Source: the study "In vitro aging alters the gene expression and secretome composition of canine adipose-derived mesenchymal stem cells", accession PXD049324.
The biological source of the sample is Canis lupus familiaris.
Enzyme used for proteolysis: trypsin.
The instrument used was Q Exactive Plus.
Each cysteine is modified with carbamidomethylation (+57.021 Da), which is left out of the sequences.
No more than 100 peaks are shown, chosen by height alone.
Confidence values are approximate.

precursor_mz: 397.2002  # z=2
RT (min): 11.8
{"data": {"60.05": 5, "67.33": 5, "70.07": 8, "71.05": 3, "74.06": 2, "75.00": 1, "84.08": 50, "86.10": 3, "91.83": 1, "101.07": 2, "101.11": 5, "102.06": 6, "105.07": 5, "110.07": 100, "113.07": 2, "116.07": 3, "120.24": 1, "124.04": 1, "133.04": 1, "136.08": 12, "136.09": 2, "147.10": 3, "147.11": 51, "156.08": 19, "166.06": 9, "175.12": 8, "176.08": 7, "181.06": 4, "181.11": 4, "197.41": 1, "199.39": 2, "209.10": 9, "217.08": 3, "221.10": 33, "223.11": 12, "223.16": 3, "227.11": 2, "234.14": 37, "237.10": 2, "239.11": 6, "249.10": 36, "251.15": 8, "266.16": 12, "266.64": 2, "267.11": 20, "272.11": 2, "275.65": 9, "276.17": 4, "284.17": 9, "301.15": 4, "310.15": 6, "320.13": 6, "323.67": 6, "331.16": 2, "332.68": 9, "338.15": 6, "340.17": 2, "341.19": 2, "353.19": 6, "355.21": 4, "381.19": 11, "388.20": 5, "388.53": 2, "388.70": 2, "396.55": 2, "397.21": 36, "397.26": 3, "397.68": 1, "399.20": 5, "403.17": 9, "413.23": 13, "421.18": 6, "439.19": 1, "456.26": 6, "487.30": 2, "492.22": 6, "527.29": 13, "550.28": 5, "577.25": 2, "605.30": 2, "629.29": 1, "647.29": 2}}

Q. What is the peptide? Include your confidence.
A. EHATAHK - very high, 99%

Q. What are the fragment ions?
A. y1 = 147.11, y2 = 284.17, y3 = 355.21, y4 = 456.26, y5 = 527.29, y6++ = 332.68, b2 = 267.11, b3 = 338.15, b4 = 439.19, b6 = 647.29, y2-H2O = 266.16, y6-H2O++ = 323.67, b2-H2O = 249.10, b3-H2O = 320.13, b4-H2O = 421.18, b5-H2O = 492.22, a1 = 102.06, a2 = 239.11, a3 = 310.15, precursor-H2O++ = 388.20, int. HA-CO = 181.11, int. HA = 209.10, int. HATA = 381.19, immonium T = 74.06, immonium K-NH3 = 84.08, immonium K = 101.11, immonium H = 110.07, precursor-H2O++ M+1 = 388.70

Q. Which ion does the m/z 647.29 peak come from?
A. What appears at m/z 647.29 is b6, namely the first 6 residues (EHATAH), charge 1+.